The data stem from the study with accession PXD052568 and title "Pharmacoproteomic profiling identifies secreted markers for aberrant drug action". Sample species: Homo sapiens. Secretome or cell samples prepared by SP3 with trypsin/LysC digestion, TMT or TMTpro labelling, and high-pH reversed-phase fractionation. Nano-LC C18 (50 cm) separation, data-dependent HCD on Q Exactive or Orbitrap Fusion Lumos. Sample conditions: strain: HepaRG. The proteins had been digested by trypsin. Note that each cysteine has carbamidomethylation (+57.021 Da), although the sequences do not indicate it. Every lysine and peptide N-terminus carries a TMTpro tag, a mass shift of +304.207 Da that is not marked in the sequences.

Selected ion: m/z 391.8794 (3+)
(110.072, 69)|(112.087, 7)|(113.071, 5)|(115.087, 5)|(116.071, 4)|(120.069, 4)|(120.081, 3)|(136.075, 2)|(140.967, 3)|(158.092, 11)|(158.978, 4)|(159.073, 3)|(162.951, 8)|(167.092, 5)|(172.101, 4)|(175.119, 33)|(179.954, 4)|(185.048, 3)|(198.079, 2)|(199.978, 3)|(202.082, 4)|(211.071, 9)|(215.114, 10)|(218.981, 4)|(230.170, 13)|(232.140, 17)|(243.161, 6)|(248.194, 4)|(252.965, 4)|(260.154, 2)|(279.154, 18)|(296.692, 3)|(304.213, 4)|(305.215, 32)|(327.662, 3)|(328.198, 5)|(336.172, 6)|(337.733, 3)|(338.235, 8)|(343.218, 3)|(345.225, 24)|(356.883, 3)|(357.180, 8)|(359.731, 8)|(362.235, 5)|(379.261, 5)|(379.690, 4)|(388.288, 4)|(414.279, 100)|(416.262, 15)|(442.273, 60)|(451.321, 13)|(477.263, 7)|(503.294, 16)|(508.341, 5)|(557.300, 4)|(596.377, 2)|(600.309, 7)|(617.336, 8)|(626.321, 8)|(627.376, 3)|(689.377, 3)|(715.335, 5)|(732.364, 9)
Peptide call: HDNSAIGR
Posterior probability: 99%
Modified residues: only the fixed ones
Elemental formula: C42[13C]7H81N15[15N]2O16
Monoisotopic mass: 1172.6223 Da
Explained intensity: 70%
Cleavages seen: 7 of 7
Source protein: Rho guanine nucleotide exchange factor 12 (ARHGEF12, Q9NZN5)
Protein's organism: Homo sapiens
Precursor neutral mass: 1172.616 Da
Order taken from the database: none
What each peak is: 414.28 a1; 110.07 Imm-H; 442.27 b1; 175.12 y1; 305.22 whole tag; 345.23 y3; 279.15 b2²⁺; 232.14 y2; 503.29 y5; 416.26 y4; 158.09 y1-NH3; 215.11 y2-NH3; 732.36 y7; 617.34 y6; 112.09 Imm-R-NH3; 600.31 y6-NH3; 336.17 b3²⁺; 715.34 y7-NH3; 328.20 y3-NH3; 557.30 b2; 379.69 b4²⁺; 202.08 internal NS; 327.66 b3-NH3²⁺